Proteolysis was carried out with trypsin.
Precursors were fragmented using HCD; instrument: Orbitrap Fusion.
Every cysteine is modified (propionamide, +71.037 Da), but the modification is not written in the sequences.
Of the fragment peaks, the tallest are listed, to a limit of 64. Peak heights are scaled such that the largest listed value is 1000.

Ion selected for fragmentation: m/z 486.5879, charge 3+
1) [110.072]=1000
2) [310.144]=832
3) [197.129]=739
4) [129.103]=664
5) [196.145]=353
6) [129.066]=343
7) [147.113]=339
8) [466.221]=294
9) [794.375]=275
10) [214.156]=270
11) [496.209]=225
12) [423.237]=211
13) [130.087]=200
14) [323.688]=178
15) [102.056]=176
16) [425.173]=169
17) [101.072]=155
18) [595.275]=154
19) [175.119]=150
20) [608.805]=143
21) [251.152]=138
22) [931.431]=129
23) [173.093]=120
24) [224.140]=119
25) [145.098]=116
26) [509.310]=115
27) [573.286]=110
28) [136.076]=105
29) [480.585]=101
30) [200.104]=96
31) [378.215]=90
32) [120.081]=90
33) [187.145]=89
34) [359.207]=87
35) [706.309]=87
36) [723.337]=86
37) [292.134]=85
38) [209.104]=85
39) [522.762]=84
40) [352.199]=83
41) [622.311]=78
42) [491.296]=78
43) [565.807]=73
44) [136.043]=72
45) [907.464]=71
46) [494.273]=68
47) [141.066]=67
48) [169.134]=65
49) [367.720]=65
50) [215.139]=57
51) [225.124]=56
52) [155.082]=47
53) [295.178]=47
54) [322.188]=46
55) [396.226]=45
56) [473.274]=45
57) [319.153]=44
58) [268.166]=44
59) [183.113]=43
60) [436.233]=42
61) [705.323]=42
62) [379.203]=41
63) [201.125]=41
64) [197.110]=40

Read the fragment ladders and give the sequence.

Since the precursor at m/z 486.5879 has charge 3+, its neutral mass is 1456.742 Da.

Stepping through the y ions from the C-terminus, beginning from water plus a proton (19.018):
y1 147.113: +128.095 = K
y2 310.144: +163.031 = M(+31.99)
y3 425.173: +115.029 = D
y4 496.209: +71.036 = A
y5 595.275: +99.066 = V
y6 723.337: +128.062 = Q
y7 794.375: +71.038 = A
y8 931.431: +137.056 = H
Last y ion to whole peptide (MH+): 526.32 = a gap, not read here

From these steps alone: <gap 526.32>HAQVADM(+31.99)K.

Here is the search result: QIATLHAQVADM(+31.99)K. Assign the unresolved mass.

The gap of 526.32 is QIATL, calculated 526.311.
The peptide's calculated mass is 1456.734 Da.

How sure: probable
What each peak is:
101.072,a1
110.072,imm H
129.103,y1-H2O
130.087,y1-NH3
145.098,int AT-CO
147.113,y1
155.082,int AT-H2O
173.093,int AT
187.145,int TL-CO
197.129,int TL-H2O
200.104,int AQ
209.104,int HA
214.156,a2
215.139,int TL
224.140,b2-H2O
225.124,b2-NH3
251.152,int LH
292.134,y2-H2O
295.178,b3-H2O
310.144,y2
322.188,int LHA
323.688,b6-H2O++
352.199,int TLH
359.207,b7-H2O++
396.226,b4-H2O
423.237,b8-H2O++
425.173,y3
436.233,int HAQV
466.221,y8++
480.585,precursor-H2O+++
496.209,y4
509.310,b5-H2O
522.762,y9++
565.807,b11-H2O++
573.286,y10++
595.275,y5
608.805,y11++
705.323,y6-H2O
706.309,y6-NH3
723.337,y6
794.375,y7
931.431,y8